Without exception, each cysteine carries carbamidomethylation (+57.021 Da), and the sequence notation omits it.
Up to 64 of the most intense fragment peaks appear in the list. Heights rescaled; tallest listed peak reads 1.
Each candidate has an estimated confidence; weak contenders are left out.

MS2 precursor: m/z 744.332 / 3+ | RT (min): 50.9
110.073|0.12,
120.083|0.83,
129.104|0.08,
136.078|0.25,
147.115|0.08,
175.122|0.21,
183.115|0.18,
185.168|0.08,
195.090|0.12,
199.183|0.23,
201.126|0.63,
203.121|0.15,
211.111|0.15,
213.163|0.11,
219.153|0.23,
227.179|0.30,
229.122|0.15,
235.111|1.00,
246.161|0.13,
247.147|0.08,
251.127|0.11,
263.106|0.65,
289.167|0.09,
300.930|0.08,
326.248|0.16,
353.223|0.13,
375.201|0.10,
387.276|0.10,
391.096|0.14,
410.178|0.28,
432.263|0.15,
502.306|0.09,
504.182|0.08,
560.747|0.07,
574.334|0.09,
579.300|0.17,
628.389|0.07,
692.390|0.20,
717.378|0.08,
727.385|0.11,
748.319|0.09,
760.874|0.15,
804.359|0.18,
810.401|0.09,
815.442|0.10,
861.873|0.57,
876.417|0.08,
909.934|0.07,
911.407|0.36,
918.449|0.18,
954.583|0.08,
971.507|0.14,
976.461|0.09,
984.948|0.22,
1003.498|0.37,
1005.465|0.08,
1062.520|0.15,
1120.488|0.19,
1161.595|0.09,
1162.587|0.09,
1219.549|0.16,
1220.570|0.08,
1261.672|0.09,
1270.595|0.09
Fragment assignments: 175.122 is y1 +R; 246.161 is y2 +A; 375.201 is y3 +E; 748.319 is y6 +EED; 876.417 is y7 +K; 1005.465 is y8 +E; 1120.488 is y9 +D; 560.747 is y9++; 1219.549 is y10 +V; 804.359 is y13++ +CDI; 861.873 is y14++ +D; 911.407 is y15++ +V; 984.948 is y16++ +F; 263.106 is b2 +DF; 410.178 is b3 +F; 235.111 is a2; 185.168 is int(IV-CO); 201.126 is int(DI-CO); 213.163 is int(IV); 219.153 is int(FV-CO); 229.122 is int(DI); 247.147 is int(FV); 391.096 is int(DCD); 504.182 is int(DCDI); 120.083 is imm(F)
Interpretation: DFFVDCDIVDEKEEDEAR [confident, 99%]
PTMs: only the fixed ones; Chemical formula: C94H139N23O38S; Matched intensity: 57%; Observed mass: 2229.974 Da; Residues the ladder does not order: D1-F2, C6-I8, E13-D15

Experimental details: Conditions of this sample: material: bacterial cells; medium: meat simulation medium; time: exponential growth phase. For digestion, trypsin was used. Acquisition: HCD on Q Exactive HF-X.